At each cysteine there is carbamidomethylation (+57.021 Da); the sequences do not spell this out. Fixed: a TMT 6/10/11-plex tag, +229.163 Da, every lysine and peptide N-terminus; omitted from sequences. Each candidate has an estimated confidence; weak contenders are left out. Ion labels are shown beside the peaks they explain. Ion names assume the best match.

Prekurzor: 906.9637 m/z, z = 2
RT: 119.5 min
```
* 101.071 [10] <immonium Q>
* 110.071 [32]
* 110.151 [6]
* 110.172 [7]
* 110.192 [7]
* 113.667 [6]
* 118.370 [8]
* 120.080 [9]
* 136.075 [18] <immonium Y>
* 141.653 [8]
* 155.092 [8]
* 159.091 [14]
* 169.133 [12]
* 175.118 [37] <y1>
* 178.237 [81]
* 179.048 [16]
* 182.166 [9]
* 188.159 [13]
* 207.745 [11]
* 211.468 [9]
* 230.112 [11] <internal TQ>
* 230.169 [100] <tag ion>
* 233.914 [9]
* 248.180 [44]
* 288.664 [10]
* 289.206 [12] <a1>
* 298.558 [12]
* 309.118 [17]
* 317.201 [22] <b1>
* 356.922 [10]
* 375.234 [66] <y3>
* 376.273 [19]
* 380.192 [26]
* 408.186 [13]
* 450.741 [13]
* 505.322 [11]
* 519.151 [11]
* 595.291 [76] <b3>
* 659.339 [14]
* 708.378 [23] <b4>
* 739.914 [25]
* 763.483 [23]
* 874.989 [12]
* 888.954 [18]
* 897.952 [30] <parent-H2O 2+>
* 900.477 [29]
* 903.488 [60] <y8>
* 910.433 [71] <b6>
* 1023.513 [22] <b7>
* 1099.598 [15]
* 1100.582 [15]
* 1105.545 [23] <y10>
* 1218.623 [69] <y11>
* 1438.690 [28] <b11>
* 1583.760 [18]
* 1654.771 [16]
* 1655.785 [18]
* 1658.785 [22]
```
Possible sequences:
#1 SYDLSDITQADLSR	0.99
Mods: only the fixed ones; Calculated mass: 1811.9104 Da; Mass error: +1.3 ppm; Matched intensity: 50%; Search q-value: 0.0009; From protein: Calponin-homology (CH) domain-containing protein (LRCH4, A0ABI7W8N1); Protein positions: 64-77; Protein's organism: Felis catus; Precursor neutral mass: 1811.913 Da; Stretches of unproven order: Y2-D3, S5-D6, T8-D11, L12-S13

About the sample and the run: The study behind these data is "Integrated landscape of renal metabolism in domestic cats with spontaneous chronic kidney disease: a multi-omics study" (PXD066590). Sample: Felis catus. The sample: material: kidney cortex. Enzymatic digestion was performed using trypsin. Mass spectrometer used: Orbitrap Fusion Lumos.